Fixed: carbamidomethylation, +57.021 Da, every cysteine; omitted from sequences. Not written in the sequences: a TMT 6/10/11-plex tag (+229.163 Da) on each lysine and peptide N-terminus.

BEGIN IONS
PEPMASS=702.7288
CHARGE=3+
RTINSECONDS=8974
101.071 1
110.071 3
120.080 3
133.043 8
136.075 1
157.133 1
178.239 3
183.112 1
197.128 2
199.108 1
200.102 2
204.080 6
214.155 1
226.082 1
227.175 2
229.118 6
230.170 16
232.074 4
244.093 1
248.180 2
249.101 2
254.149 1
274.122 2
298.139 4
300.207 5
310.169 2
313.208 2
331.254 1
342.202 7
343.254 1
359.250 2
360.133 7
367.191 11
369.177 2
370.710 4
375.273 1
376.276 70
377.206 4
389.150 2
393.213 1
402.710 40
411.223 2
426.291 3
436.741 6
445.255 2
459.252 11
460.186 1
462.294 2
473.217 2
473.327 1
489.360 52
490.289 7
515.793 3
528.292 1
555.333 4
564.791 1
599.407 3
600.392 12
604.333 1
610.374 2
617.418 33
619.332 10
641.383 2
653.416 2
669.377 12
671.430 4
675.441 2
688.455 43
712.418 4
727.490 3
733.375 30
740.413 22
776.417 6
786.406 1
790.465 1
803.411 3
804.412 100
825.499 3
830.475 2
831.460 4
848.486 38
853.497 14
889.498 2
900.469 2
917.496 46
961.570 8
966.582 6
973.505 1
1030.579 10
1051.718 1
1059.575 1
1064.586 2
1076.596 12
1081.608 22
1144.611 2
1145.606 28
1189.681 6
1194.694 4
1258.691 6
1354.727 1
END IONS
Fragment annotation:
376.276: y1 +K
489.360: y2 +L
617.418: y3 +Q
688.455: y4 +A
848.486: y5 +C
961.570: y6 +L
1076.596: y7 +D
1189.681: y8 +L
377.206: b1 +M[Oxidation]
490.289: b2 +I
619.332: b3 +E
733.375: b4 +N
804.412: b5 +A
917.496: b6 +I
1030.579: b7 +L
1145.606: b8 +D
1258.691: b9 +L
359.250: y1-NH3
599.407: y3-H2O
600.392: y3-NH3
671.430: y4-NH3
831.460: y5-NH3
1059.575: y7-NH3
426.291: b2-CH4SO
555.333: b3-CH4SO
669.377: b4-CH4SO
740.413: b5-CH4SO
786.406: b5-H2O
853.497: b6-CH4SO
900.469: b6-NH3
966.582: b7-CH4SO
1081.608: b8-CH4SO
1194.694: b9-CH4SO
1354.727: b10-CH4SO
462.294: a2
776.417: a5
889.498: a6
200.102: internal AQ
204.080: internal CA-CO
226.082: internal EN-H2O
227.175: internal IL
229.118: internal LD
232.074: internal CA
244.093: internal EN
274.122: internal LC
342.202: internal ILD
360.133: internal CAQ
389.150: internal DLC
460.186: internal DLCA
473.217: internal LCAQ
101.071: imm(Q)
133.043: imm(C(cam))
230.170: cleaved tag
Proposed peptide: M[Oxidation]IENAILDLCAQLK
Confidence: confident, 99%
Next best: none
Modifications: oxidation on M1; Molecular formula: C86[13C]8H162N20[15N]2O27S2; Theoretical neutral mass: 2105.1630 Da; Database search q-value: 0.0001; Source protein: Acyl-coenzyme A oxidase (ACOX3, A0ABI7Z2U2); Protein positions: 621-634; Observed mass: 2105.165 Da; Order not fixed by the main ion series: none

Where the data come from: The biological source of the sample is Felis catus. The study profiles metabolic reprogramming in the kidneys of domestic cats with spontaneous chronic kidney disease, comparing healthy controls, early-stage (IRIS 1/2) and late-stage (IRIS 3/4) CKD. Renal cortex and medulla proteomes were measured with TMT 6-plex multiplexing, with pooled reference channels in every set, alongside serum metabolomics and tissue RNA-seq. Sample details: material: kidney medulla. The digesting enzyme was trypsin. Which instrument? Orbitrap Fusion Lumos.